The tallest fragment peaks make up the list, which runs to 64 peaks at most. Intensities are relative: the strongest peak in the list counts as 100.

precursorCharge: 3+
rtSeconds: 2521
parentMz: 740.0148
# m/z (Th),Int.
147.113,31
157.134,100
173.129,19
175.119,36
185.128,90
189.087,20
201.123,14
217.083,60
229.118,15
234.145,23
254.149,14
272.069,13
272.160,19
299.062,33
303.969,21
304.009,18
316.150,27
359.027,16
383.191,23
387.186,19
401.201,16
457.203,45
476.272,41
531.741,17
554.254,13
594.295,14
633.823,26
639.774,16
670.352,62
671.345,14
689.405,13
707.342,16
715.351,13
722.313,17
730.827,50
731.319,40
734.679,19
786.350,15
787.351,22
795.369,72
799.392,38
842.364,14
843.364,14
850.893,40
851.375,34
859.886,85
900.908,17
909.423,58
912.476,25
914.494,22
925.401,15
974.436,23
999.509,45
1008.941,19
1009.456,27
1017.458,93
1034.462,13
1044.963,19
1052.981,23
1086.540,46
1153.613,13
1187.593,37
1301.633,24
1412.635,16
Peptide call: LASEVEC[Carbamidomethyl]QNTSSLEGHSLEK
Conf.: almost certain
Calculated monoisotopic mass: 2217.0219 Da
Matched intensity: 64%
Cleavages seen: 16 of 19
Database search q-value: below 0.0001
Residues the ladder does not order: G15-H16, S17-E19
Fragment ions: 147.113 (y1+); 476.272 (y4+); 670.352 (y6+); 799.392 (y7+); 912.476 (y8+); 999.509 (y9+); 1086.540 (y10+); 1187.593 (y11+); 594.295 (y11++); 1301.633 (y12+); 715.351 (y13++); 795.369 (y14++); 859.886 (y15++); 909.423 (y16++); 1017.458 (y18++); 1052.981 (y19++); 185.128 (b2+); 272.160 (b3+); 401.201 (b4+); 786.350 (y14-H2O++); 851.375 (y15-NH3++); 900.908 (y16-NH3++); 1008.941 (y18-NH3++); 254.149 (b3-H2O+); 383.191 (b4-H2O+); 157.134 (a2+); 173.129 (int(SL-CO)); 189.087 (int(TS)); 201.123 (int(SL)); 217.083 (int(SE)); 229.118 (int(EV)); 316.150 (int(SEV)); 387.186 (int(ASEV))

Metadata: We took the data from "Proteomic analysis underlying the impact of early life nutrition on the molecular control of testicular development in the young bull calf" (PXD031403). Species: Bos taurus. Recorded for this sample: material: testes parenchyma. Cleaved with trypsin. The measurements used Q Exactive as the mass spectrometer and HCD for fragmentation.